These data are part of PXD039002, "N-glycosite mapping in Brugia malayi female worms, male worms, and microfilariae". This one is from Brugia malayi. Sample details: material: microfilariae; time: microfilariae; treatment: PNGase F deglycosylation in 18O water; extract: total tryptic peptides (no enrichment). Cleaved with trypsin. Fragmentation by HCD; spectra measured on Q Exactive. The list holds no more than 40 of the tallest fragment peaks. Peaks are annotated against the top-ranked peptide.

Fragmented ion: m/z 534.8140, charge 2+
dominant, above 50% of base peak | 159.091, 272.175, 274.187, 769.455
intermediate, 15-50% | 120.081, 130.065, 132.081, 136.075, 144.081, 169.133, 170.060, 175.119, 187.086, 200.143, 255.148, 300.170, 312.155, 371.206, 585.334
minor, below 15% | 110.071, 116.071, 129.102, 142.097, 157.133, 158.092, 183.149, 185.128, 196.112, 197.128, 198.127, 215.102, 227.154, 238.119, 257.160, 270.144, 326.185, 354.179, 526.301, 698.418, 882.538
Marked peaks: 175.119: y1 | 274.187: y2 | 585.334: y5 | 698.418: y6 | 769.455: y7 | 882.538: y8 | 300.170: b2 | 371.206: b3 | 158.092: y1-NH3 | 257.160: y2-NH3 | 272.175: a2 | 526.301: precursor-NH3²⁺ | 157.133: int LA-CO | 169.133: int PV-CO | 185.128: int LA | 197.128: int PV | 215.102: int VD | 312.155: int PVD | 159.091: imm(W)
Assignment: WLALPVDVR 0.99
Elemental formula: C51H81N13O12 | Theoretical neutral mass: 1067.6128 Da | Error: +0.6 ppm | Source protein: BMA-IMB-1 (bma-imb-1, A0A0I9R3H1) | Protein's organism: Brugia malayi | Observed mass: 1067.613 Da | Order not shown by the fragments: P5-D7